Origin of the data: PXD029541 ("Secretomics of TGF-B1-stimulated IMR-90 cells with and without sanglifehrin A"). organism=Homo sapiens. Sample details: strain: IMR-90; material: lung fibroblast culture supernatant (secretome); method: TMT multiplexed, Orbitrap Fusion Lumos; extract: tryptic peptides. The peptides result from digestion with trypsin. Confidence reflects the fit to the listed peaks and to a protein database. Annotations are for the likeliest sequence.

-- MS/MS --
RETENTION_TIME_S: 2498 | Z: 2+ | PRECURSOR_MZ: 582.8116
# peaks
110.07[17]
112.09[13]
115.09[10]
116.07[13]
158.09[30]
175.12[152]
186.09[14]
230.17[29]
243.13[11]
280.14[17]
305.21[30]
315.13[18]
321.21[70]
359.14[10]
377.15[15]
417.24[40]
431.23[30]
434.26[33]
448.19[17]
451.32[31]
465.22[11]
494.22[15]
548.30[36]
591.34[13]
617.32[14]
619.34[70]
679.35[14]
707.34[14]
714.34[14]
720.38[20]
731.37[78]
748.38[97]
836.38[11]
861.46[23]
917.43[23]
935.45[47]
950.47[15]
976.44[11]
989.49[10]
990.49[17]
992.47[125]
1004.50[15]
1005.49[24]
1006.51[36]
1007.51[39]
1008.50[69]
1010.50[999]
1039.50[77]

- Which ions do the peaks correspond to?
  175.12	y1
417.24	y3
617.32	y5
731.37	y6
434.26	b1
548.30	b2
619.34	b3
748.38	b4
861.46	b5
158.09	y1-NH3
714.34	y6-NH3
591.34	a3
720.38	a4
315.13	int NAE
112.09	Imm-R-NH3
305.21	whole tag

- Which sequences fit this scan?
  1. (+304.21)-ENAELER (high)

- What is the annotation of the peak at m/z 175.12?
  m/z 175.12 is identified as y1, representing the last residue (R), charge 1+.